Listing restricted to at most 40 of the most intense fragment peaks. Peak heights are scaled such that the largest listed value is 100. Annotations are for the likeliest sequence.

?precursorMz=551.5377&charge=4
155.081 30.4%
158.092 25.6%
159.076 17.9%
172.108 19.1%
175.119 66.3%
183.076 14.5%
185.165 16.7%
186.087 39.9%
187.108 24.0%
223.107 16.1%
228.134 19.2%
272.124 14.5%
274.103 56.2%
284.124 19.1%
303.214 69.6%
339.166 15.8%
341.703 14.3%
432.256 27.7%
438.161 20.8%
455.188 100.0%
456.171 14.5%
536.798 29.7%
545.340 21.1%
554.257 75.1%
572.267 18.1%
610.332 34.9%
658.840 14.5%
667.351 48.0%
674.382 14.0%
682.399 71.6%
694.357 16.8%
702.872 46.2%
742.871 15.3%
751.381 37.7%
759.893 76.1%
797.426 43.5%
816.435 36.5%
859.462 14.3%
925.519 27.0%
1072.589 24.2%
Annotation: 175.119 -> y1 | 303.214 -> y2 | 432.256 -> y3 | 545.340 -> y4 | 682.399 -> y5 | 341.703 -> y5^2 | 797.426 -> y6 | 925.519 -> y7 | 1072.589 -> y8 | 536.798 -> y8^2 | 610.332 -> y9^2 | 667.351 -> y10^2 | 702.872 -> y11^2 | 759.893 -> y12^2 | 816.435 -> y13^2 | 572.267 -> b6 | 158.092 -> y1-NH3 | 658.840 -> y10-NH3^2 | 694.357 -> y11-NH3^2 | 751.381 -> y12-NH3^2 | 183.076 -> b2-NH3 | 284.124 -> b3-NH3 | 455.188 -> b5-H2O | 456.171 -> b5-NH3 | 554.257 -> b6-H2O | 172.108 -> a2 | 159.076 -> internal TG | 186.087 -> internal NA | 228.134 -> internal LN | 272.124 -> internal GDV | 274.103 -> internal TGD
Interpretation: QATGDVLNANFFKDHLEKR
How sure: confident, 99%
Other contenders: nothing close
Modifications: none | Explained intensity: 87% | Bond coverage: 13 of 18 | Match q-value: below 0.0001 | Protein match: Metal-dependent carboxypeptidase (VSAL_I1800, B6ENJ5) | Position in protein: 473-491 | Protein's organism: Aliivibrio salmonicida | Measured neutral mass: 2202.122 Da

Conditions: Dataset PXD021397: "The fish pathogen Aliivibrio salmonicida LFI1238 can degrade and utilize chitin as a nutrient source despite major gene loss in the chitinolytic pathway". The sample was prepared from Aliivibrio salmonicida LFI1238. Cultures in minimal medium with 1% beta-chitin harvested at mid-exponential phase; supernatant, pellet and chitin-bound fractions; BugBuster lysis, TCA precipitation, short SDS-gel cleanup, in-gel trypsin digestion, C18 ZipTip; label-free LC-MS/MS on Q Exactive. Proteolysis was carried out with trypsin. Instrument used: Q Exactive. Fragmentation used: HCD.